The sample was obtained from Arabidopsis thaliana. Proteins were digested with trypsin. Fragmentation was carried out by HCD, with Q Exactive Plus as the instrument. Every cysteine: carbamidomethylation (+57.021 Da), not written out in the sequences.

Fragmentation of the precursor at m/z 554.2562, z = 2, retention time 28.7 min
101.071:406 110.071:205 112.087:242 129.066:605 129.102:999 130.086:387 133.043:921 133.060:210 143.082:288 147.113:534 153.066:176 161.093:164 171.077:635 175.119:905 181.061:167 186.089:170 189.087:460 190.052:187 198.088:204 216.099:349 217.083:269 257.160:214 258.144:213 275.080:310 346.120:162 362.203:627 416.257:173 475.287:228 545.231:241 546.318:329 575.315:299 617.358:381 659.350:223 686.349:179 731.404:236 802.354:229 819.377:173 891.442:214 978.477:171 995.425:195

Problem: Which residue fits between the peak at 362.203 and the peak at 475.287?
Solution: The distance between the peaks is 113.084, which fits the residue mass of leucine or isoleucine (L/I), 113.084.

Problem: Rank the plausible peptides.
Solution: TDCNAALSQK
Est. probability: 0.99

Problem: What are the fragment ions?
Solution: y1-H2O 129.10; immonium C(cam) 133.04; y3 362.20; y1 147.11; a2 189.09; immonium Q 101.07; y1-NH3 130.09; y6 617.36; y5 546.32; b2 217.08; y7 731.40; y4 475.29; y8 891.44; y2-H2O 257.16; y2-NH3 258.14; CNA internal 346.12

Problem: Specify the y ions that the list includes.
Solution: y1, y3, y4, y5, y6, y7 and y8.

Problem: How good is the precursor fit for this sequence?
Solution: The calculated m/z is 554.2586, so the error is -4.3 ppm.

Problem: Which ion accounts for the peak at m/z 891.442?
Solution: The signal at m/z 891.442 is annotated y8: the last 8 residues (CNAALSQK), charge 1+.